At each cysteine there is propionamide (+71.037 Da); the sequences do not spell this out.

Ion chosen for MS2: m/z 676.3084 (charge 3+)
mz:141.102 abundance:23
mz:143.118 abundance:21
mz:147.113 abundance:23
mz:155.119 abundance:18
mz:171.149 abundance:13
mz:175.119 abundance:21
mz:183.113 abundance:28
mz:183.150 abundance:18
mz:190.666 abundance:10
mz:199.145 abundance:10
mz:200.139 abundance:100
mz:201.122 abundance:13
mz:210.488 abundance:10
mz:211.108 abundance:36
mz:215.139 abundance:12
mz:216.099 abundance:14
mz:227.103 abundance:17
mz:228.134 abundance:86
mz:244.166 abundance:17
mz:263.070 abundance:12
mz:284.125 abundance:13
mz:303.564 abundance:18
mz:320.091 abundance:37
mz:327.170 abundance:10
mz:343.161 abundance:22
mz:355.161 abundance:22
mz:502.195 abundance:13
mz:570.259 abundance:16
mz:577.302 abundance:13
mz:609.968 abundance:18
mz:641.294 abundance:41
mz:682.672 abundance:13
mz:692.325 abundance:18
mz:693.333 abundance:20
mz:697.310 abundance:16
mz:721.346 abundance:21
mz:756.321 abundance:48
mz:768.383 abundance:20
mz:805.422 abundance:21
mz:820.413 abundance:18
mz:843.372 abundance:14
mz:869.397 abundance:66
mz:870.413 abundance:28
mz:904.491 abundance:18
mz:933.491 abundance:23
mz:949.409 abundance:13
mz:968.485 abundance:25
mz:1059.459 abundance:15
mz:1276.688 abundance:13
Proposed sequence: NLDPEQM(ox)SQVLDAM(ox)FEK (99%)
Mods: oxidation on M7 and oxidation on M14
Formula: C85H135N21O32S2
Error: +0.5 ppm
Bond coverage: 9 of 16
Protein match: cAMP-dependent protein kinase type II-beta regulatory subunit (PRKAR2B, P31322)
Residues whose order the peaks leave open: N1-L2, P4-Q6, M7-Q9, M14-E16
What each peak is: 147.113 (y1), 200.139 (a2), 211.108 (b2-NH3), 216.099 (SQ internal), 227.103 (PE internal), 228.134 (b2), 343.161 (b3), 355.161 (PEQ internal), 502.195 (PEQM(ox) internal), 570.259 (y4), 641.294 (y5), 692.325 (y6-CH4SO), 697.310 (b6), 756.321 (y6), 869.397 (y7), 968.485 (y8)

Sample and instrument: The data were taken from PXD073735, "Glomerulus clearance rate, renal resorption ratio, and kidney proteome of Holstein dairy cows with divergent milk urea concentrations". Species sampled: Bos taurus. Recorded for this sample: strain: German Holstein; material: kidney cortex and medulla; medium: total mixed ration, 15% crude protein. The enzyme used for digestion was trypsin. Run on Q Exactive HF.